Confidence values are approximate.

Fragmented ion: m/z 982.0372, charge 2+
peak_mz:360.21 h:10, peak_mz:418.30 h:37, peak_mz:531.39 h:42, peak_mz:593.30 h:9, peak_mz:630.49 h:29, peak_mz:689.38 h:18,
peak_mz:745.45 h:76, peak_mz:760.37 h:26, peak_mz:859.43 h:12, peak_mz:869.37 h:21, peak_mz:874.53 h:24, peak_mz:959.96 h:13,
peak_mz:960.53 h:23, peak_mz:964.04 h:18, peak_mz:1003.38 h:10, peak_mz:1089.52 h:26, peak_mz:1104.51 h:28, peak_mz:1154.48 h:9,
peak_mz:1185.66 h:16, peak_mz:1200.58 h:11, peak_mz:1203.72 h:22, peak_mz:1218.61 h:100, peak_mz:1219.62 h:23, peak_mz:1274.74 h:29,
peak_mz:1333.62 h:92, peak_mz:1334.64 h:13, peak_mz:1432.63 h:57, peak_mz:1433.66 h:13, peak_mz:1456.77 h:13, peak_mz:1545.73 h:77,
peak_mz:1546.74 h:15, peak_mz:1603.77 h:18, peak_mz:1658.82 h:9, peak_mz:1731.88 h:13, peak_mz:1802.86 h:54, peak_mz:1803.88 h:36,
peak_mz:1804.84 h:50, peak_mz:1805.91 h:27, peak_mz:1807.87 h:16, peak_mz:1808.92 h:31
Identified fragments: 360.21 = y(3); 689.38 = y(6); 760.37 = y(7); 859.43 = y(8); 960.53 = y(9); 1089.52 = y(10); 1218.61 = y(11); 1333.62 = y(12); 1432.63 = y(13); 1545.73 = y(14); 418.30 = b(1); 531.39 = b(2); 630.49 = b(3); 745.45 = b(4); 874.53 = b(5); 1003.38 = b(6); 1104.51 = b(7); 1203.72 = b(8); 1274.74 = b(9); 1603.77 = b(12); 1731.88 = b(13); 1200.58 = y(11)-H2O; 1185.66 = b(8)-H2O; 1456.77 = b(11)-H2O; 1219.62 = y(11) isotope; 1334.64 = y(12) isotope; 1433.66 = y(13) isotope; 1546.74 = y(14) isotope
Candidates:
  (tmtpro)-LLVDEETVASIEQGR, firm
Mods: a TMTpro tag on the N-terminus
Formula: C78[13C]7H144N20[15N]2O30
Monoisotopic mass: 1962.0594 Da
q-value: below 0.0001
Protein match: HigA protein (Antitoxin to HigB) (KY5_4548c, A0A291QDH5)
Position in protein: 39-53
Protein's organism: Streptomyces formicae
Observed mass: 1962.060 Da
Stretches of unproven order: S10-E12, G14-R15

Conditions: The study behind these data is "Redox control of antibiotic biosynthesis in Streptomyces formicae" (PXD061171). The sample was sourced from Streptomyces formicae. Experimental condition: material: whole-cell biomass; medium: SFM agar; time: 5 days growth. Protease: trypsin. Tandem mass spectra were obtained on Orbitrap Eclipse by means of CID fragmentation. Fragment masses are of low resolution, good to about 0.5 m/z.